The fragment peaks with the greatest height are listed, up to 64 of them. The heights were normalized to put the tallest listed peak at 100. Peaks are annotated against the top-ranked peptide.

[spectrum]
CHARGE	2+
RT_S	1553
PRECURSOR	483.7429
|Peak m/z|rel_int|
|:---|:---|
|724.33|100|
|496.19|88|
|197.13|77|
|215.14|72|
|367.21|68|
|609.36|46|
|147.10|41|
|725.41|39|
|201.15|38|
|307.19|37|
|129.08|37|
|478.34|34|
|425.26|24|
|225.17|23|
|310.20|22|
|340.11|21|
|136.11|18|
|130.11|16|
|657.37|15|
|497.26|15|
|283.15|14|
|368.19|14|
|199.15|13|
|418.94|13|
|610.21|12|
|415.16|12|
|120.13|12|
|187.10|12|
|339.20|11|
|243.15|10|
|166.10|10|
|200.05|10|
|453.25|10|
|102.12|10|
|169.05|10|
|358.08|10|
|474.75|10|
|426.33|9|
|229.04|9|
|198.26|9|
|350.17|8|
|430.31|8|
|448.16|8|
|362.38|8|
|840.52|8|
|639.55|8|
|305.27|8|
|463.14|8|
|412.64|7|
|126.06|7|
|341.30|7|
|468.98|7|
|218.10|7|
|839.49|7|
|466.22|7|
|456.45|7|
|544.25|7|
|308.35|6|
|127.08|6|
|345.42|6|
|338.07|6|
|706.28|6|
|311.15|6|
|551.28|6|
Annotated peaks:
147.10 → y1+ +K
310.20 → y2+ +Y
367.21 → y3+ +G
496.19 → y4+ +E
609.36 → y5+ +I
305.27 → y5++
724.33 → y6+ +D
243.15 → b2+ +EL
358.08 → b3+ +D
657.37 → b6+ +IEG
129.08 → y1-H2O+
350.17 → y3-NH3+
706.28 → y6-H2O+
225.17 → b2-H2O+
340.11 → b3-H2O+
453.25 → b4-H2O+
102.12 → a1+
215.14 → a2+
474.75 → precursor-H2O++
136.11 → imm Y
368.19 → y3+ iso1
497.26 → y4+ iso1
610.21 → y5+ iso1
725.41 → y6+ iso1
Shortlist:
  ELDIEGYK (prob. 99%)
Modifications: none
Error: +0.7 ppm
Matched intensity: 58%
Source protein: PfkB domain protein (Ccel_3191, B8I0F5)
Protein positions: 241-248
Species: Ruminiclostridium cellulolyticum
Observed mass: 965.471 Da
Order taken from the database: E1-L2

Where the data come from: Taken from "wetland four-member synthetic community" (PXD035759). Sample details: organism: Ruminiclostridium cellulolyticum + Desulfovibrio vulgaris + Methanospirillum hungatei + Methanosaeta concilii; strain: H10 + Hildenborough + JF-1 + GP6; material: cells (quad-culture cell pellet); medium: modified VM medium with 10 g/L cellulose. The digestion used trypsin. Precursors were fragmented using HCD; instrument: LTQ Orbitrap Elite. The fragment scans are low resolution (about ±0.5 m/z).